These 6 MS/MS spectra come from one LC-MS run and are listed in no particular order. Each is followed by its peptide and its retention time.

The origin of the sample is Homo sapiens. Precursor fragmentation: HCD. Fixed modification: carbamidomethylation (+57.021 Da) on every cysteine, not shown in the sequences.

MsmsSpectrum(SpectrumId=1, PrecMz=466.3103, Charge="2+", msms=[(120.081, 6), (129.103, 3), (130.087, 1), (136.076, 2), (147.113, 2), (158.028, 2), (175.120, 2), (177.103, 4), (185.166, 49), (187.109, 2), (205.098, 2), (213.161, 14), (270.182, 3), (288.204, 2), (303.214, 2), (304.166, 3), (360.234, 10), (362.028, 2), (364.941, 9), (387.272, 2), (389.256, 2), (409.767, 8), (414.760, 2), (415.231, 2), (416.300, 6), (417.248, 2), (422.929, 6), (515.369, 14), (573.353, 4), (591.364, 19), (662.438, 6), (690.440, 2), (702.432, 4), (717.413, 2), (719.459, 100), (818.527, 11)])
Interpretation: IVFGVLRK
Probability correct: 99%
Other candidates: n/a
Assigned peaks: 147.113 y1, 303.214 y2, 416.300 y3, 515.369 y4, 719.459 y6, 818.527 y7, 409.767 y7^2+, 213.161 b2, 360.234 b3, 417.248 b4, 129.103 y1-H2O, 130.087 y1-NH3, 702.432 y6-NH3, 185.166 a2, 389.256 a4, 177.103 internal FG-CO, 205.098 internal FG, 270.182 internal GVL, 304.166 internal VFG, 120.081 imm(F)
Retention time: 36.4 min

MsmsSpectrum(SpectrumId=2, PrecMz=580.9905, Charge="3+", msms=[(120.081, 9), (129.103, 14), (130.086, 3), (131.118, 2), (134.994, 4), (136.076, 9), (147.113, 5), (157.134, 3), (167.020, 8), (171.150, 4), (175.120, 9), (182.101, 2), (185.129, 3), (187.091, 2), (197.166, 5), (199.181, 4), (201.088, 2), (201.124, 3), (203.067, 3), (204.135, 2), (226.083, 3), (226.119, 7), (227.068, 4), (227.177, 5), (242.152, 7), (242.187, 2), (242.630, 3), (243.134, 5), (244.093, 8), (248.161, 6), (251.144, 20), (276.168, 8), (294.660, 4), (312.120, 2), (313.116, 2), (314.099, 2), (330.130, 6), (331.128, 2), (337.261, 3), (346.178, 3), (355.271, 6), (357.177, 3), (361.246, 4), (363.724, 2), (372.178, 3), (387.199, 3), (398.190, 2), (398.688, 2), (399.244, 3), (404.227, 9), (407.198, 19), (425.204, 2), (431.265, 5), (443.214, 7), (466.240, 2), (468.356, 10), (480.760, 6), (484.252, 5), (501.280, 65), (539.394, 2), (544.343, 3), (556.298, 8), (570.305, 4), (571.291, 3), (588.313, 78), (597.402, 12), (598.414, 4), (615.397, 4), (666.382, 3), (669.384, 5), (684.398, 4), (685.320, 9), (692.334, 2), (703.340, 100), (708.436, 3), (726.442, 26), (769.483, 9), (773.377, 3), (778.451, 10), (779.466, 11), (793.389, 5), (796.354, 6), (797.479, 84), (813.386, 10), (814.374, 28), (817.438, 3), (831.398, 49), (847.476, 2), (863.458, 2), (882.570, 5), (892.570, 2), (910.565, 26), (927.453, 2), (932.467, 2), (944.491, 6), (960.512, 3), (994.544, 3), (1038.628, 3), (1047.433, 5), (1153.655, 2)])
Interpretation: KLLLEEALQDSPQTR
Probability correct: 99%
Other candidates: n/a
Assigned peaks: 175.120 y1, 276.168 y2, 404.227 y3, 501.280 y4, 251.144 y4^2+, 588.313 y5, 294.660 y5^2+, 703.340 y6, 831.398 y7, 944.491 y8, 242.187 b2, 355.271 b3, 468.356 b4, 597.402 b5, 726.442 b6, 363.724 b6^2+, 797.479 b7, 399.244 b7^2+, 910.565 b8, 1038.628 b9, 1153.655 b10, 387.199 y3-NH3, 484.252 y4-NH3, 242.630 y4-NH3^2+, 570.305 y5-H2O, 571.291 y5-NH3, 813.386 y7-H2O, 814.374 y7-NH3, 407.198 y7-H2O^2+, 927.453 y8-NH3, 337.261 b3-H2O, 708.436 b6-H2O, 779.466 b7-H2O, 769.483 a7, 882.570 a8, 157.134 internal AL-CO, 185.129 internal AL, 199.181 internal LL-CO, 201.088 internal EA, 203.067 internal DS, 226.119 internal PQ, 227.177 internal LL, 242.152 internal LQ, 243.134 internal LE, 244.093 internal QD, 312.120 internal EEA-H2O, 313.116 internal QDS-H2O, 330.130 internal EEA, 331.128 internal QDS, 357.177 internal LQD, 372.178 internal LEE, 443.214 internal LEEA
Retention time: 45.2 min

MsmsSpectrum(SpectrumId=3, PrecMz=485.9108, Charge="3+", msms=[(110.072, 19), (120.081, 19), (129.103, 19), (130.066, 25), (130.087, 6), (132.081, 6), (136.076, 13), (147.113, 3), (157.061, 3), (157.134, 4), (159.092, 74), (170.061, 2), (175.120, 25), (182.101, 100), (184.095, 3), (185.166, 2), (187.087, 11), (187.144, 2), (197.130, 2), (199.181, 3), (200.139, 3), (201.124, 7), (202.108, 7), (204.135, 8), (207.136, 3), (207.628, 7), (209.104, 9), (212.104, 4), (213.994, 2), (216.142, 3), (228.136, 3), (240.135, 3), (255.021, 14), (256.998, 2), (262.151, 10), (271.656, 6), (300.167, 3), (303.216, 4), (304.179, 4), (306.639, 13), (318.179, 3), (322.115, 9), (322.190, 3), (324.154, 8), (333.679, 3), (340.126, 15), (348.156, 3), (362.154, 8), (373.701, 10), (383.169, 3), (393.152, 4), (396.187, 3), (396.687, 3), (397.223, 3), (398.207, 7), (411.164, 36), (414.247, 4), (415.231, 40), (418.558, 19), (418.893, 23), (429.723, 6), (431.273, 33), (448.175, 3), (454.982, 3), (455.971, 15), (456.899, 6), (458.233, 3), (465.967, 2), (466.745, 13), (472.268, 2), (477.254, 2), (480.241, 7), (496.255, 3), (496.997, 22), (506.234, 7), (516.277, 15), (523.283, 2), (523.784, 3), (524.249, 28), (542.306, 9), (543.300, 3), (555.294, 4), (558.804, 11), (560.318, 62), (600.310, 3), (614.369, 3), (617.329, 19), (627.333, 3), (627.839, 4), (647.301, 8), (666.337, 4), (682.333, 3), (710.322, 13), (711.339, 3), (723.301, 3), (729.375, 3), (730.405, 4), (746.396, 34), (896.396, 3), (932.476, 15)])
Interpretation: SDHAIWWEQKR
Probability correct: 99%
Other candidates: n/a
Assigned peaks: 175.120 y1, 303.216 y2, 431.273 y3, 216.142 y3^2+, 560.318 y4, 746.396 y5, 373.701 y5^2+, 932.476 y6, 466.745 y6^2+, 523.283 y7^2+, 558.804 y8^2+, 627.333 y9^2+, 418.558 y9^3+, 456.899 y10^3+, 340.126 b3, 411.164 b4, 524.249 b5, 710.322 b6, 896.396 b7, 414.247 y3-NH3, 207.628 y3-NH3^2+, 542.306 y4-H2O, 271.656 y4-H2O^2+, 729.375 y5-NH3, 458.233 y6-NH3^2+, 322.115 b3-H2O, 393.152 b4-H2O, 506.234 b5-H2O, 383.169 a4, 496.255 a5, 682.333 a6, 480.241 p-NH3^3+, 209.104 internal HA, 322.190 internal HAI, 110.072 imm(H), 159.092 imm(W), 418.893 y9^3+ iso1, 523.784 y7^2+ iso1, 627.839 y9^2+ iso1
Retention time: 40.3 min

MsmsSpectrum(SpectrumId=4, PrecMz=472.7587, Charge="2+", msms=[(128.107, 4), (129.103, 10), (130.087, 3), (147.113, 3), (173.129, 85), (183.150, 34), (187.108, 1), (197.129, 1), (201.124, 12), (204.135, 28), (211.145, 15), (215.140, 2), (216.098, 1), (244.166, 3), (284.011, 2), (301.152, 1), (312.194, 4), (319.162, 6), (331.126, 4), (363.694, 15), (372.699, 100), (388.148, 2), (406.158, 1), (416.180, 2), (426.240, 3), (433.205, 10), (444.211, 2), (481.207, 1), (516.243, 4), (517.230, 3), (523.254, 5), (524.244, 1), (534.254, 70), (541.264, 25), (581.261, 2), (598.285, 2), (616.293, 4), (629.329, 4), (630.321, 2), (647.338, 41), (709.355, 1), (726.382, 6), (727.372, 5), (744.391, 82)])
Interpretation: SIPLTNDGK
Probability correct: 99%
Other candidates: n/a
Assigned peaks: 147.113 y1, 204.135 y2, 319.162 y3, 433.205 y4, 534.254 y5, 647.338 y6, 744.391 y7, 372.699 y7^2+, 201.124 b2, 129.103 y1-H2O, 130.087 y1-NH3, 187.108 y2-NH3, 301.152 y3-H2O, 416.180 y4-NH3, 516.243 y5-H2O, 517.230 y5-NH3, 629.329 y6-H2O, 726.382 y7-H2O, 363.694 y7-H2O^2+, 173.129 a2, 183.150 internal IP-CO, 197.129 internal LT-H2O, 211.145 internal IP, 215.140 internal LT, 216.098 internal TN, 312.194 internal PLT, 331.126 internal TND, 388.148 internal TNDG, 444.211 internal LTND, 541.264 internal PLTND, 598.285 internal PLTNDG
Retention time: 25.8 min

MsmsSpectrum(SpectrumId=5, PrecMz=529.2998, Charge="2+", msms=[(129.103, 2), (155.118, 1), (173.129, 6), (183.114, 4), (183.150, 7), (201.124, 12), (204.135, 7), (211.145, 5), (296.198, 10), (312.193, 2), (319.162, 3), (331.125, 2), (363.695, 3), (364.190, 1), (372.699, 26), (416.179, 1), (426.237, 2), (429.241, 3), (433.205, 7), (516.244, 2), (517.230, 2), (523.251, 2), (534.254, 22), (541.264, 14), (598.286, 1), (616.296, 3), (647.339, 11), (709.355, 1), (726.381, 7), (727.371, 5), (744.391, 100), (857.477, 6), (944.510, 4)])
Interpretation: LSIPLTNDGK
Probability correct: 99%
Other candidates: n/a
Assigned peaks: 204.135 y2, 319.162 y3, 433.205 y4, 534.254 y5, 647.339 y6, 744.391 y7, 372.699 y7^2+, 857.477 y8, 429.241 y8^2+, 944.510 y9, 201.124 b2, 129.103 y1-H2O, 416.179 y4-NH3, 516.244 y5-H2O, 517.230 y5-NH3, 726.381 y7-H2O, 727.371 y7-NH3, 363.695 y7-H2O^2+, 364.190 y7-NH3^2+, 183.114 b2-H2O, 296.198 b3-H2O, 173.129 a2, 183.150 internal IP-CO, 211.145 internal IP, 312.193 internal PLT, 331.125 internal TND, 426.237 internal PLTN, 541.264 internal PLTND, 598.286 internal PLTNDG
Retention time: 37.8 min

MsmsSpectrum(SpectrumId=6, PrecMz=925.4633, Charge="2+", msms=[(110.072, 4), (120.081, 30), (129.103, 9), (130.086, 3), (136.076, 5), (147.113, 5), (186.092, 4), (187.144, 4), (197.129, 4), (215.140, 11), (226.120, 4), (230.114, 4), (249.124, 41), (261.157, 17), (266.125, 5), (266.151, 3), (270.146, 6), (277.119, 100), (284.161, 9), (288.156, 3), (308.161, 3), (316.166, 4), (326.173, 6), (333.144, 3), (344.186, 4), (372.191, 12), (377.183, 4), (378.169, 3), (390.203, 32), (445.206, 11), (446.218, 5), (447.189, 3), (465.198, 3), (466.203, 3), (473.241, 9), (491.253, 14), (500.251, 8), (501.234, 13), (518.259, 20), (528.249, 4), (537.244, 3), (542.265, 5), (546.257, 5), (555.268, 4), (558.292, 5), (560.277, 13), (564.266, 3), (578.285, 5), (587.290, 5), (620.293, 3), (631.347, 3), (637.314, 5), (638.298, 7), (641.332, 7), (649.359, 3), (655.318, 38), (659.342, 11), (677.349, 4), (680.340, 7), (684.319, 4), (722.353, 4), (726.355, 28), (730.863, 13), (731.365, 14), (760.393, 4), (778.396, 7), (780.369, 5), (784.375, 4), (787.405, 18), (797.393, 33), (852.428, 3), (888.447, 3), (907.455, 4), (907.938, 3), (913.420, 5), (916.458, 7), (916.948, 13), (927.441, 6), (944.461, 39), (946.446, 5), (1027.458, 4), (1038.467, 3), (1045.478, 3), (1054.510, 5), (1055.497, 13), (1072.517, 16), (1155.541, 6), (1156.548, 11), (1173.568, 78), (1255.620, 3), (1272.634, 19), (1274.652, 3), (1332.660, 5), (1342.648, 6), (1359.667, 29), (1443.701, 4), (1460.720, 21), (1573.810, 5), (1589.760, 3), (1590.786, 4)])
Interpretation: FELTSVTQFAAHQENK
Probability correct: 99%
Other candidates: n/a
Assigned peaks: 147.113 y1, 261.157 y2, 518.259 y4, 655.318 y5, 726.355 y6, 797.393 y7, 944.461 y8, 1072.517 y9, 1173.568 y10, 587.290 y10^2+, 1272.634 y11, 1359.667 y12, 680.340 y12^2+, 1573.810 y14, 787.405 y14^2+, 277.119 b2, 390.203 b3, 491.253 b4, 578.285 b5, 677.349 b6, 778.396 b7, 1332.660 b12, 1460.720 b13, 730.863 b13^2+, 1589.760 b14, 129.103 y1-H2O, 130.086 y1-NH3, 500.251 y4-H2O, 501.234 y4-NH3, 780.369 y7-NH3, 927.441 y8-NH3, 1054.510 y9-H2O, 1055.497 y9-NH3, 528.249 y9-NH3^2+, 1156.548 y10-NH3, 1255.620 y11-NH3, 1342.648 y12-NH3, 372.191 b3-H2O, 473.241 b4-H2O, 560.277 b5-H2O, 659.342 b6-H2O, 760.393 b7-H2O, 888.447 b8-H2O, 1443.701 b13-NH3, 722.353 b13-NH3^2+, 249.124 a2, 649.359 a6, 916.458 p-H2O^2+, 916.948 p-NH3^2+, 187.144 internal LT-CO, 197.129 internal LT-H2O, 215.140 internal LT, 230.114 internal TQ, 266.125 internal HQ, 270.146 internal TSV-H2O, 288.156 internal TSV, 377.183 internal TQF, 466.203 internal AHQE, 110.072 imm(H), 120.081 imm(F), 731.365 b13^2+ iso1
Retention time: 45.7 min